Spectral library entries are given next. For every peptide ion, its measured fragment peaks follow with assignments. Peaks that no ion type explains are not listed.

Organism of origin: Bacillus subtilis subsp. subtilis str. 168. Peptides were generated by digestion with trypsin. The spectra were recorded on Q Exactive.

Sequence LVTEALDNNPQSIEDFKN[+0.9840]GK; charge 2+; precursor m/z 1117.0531
129.102(277) [y1-H2O];
185.166(427) [a2];
204.134(564) [y2];
213.159(360) [b2];
231.097(106) [int TE];
302.135(540) [y3-NH3];
314.207(109) [b3];
319.161(999) [y3];
401.206(162) [int VTEA];
415.219(145) [int TEAL];
443.253(92) [b4];
447.259(102) [y4];
486.294(103) [a5];
496.282(84) [b5-H2O];
514.286(243) [b5];
594.327(87) [y5];
709.352(277) [y6];
838.395(266) [y7];
1038.516(108) [y9];
1245.617(105) [y11-H2O];
1263.615(750) [y11]
Confidence: very strong

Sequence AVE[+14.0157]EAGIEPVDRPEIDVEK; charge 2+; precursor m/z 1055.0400
129.103(84) [y1-H2O];
130.087(57) [y1-NH3];
143.118(117) [a2];
147.113(156) [y1];
171.113(77) [b2];
258.143(98) [y2-H2O];
273.109(171) [int E[+14.0157]E];
276.156(178) [y2];
314.171(230) [b3];
344.146(101) [int E[+14.0157]EA];
371.193(42) [int EAGI];
375.225(142) [y3];
401.167(41) [int E[+14.0157]EAG];
443.214(159) [b4];
486.258(46) [a5];
490.250(95) [y4];
514.251(63) [b5];
543.275(43) [a6];
571.272(215) [b6];
656.360(42) [a7];
684.351(47) [b7];
798.417(39) [y14^2];
829.435(42) [y7];
833.938(39) [y15^2];
985.529(200) [y8];
1296.675(711) [y11];
1407.712(77) [y12-H2O];
1425.723(296) [y12];
1595.828(245) [y14];
1666.858(64) [y15];
1734.832(103) [b16];
1795.901(73) [y16];
1938.972(75) [y17];
2109.073(999) [precursor]
Confidence: strong